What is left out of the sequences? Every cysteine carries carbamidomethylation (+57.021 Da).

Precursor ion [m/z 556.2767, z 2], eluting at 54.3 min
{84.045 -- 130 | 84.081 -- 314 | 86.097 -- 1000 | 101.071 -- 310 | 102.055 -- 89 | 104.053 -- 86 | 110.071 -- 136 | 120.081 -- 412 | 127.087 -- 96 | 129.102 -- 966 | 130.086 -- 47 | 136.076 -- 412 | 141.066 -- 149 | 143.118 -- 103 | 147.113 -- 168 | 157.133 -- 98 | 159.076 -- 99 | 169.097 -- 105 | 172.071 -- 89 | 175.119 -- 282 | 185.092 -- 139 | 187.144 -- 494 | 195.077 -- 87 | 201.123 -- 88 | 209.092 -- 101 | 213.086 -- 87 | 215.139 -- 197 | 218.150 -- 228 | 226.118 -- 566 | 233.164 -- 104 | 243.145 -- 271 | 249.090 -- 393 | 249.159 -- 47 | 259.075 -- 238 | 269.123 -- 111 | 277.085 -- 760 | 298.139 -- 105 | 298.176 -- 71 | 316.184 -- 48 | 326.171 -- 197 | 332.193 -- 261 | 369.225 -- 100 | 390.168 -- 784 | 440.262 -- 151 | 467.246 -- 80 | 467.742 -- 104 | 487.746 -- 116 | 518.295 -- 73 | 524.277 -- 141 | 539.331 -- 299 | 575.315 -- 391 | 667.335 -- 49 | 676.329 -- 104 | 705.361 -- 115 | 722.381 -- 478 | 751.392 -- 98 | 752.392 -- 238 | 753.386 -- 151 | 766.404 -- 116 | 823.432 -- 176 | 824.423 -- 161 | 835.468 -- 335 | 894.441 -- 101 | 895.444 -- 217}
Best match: M(+15.99)ELFGSVNKA
P(correct): 99%
Monoisotopic mass: 1110.5379 Da
Precursor error: +0.8 ppm
Backbone bonds with an ion: 6 of 9
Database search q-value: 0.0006
Measured neutral mass: 1110.539 Da
Order not shown by the fragments: M1-E2, S6-V7, K9-A10
Fragment annotation:
218.150,y2
332.193,y3
518.295,y5
575.315,y6
722.381,y7
835.468,y8
277.085,b2
390.168,b3
201.123,y2-NH3
705.361,y7-NH3
213.086,b2-CH4SO
259.075,b2-H2O
326.171,b3-CH4SO
249.090,a2
524.277,precursor-CH4SO^2
84.045,imm(E-H2O)
84.081,imm(K-NH3)
86.097,imm(L/I)
102.055,imm(E)
104.053,imm(M)
120.081,imm(F)

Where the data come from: Digested with trypsin.